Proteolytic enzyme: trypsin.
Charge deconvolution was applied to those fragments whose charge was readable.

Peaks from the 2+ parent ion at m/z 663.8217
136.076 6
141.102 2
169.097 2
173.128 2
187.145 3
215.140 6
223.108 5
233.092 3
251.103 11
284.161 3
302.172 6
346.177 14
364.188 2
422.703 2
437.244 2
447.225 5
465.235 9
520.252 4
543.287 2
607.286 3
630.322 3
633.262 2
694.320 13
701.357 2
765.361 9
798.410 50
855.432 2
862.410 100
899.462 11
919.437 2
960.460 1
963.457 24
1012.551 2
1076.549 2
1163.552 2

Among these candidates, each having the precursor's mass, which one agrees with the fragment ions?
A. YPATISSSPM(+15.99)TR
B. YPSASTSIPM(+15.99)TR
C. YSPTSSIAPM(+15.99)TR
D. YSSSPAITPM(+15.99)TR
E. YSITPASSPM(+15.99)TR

Candidate E: YSITPASSPM(+15.99)TR. b and y ions with a match: 4 for A, 2 for B, 4 for C, 4 for D and 10 for E.

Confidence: 0.99
Assignments: 136.076 -> immonium Y, 141.102 -> internal PA-CO, 169.097 -> internal PA, 187.145 -> internal IT-CO, 215.140 -> internal IT, 223.108 -> a2, 233.092 -> b2-H2O, 251.103 -> b2, 284.161 -> internal SIT-H2O, 302.172 -> internal SIT, 346.177 -> b3-H2O, 364.188 -> b3, 422.703 -> y8-H2O 2+, 447.225 -> b4-H2O, 465.235 -> b4, 520.252 -> y4, 543.287 -> y5-CH4SO, 607.286 -> y5, 630.322 -> y6-CH4SO, 694.320 -> y6, 701.357 -> y7-CH4SO, 765.361 -> y7, 798.410 -> y8-CH4SO, 862.410 -> y8, 899.462 -> y9-CH4SO, 963.457 -> y9, 1076.549 -> y10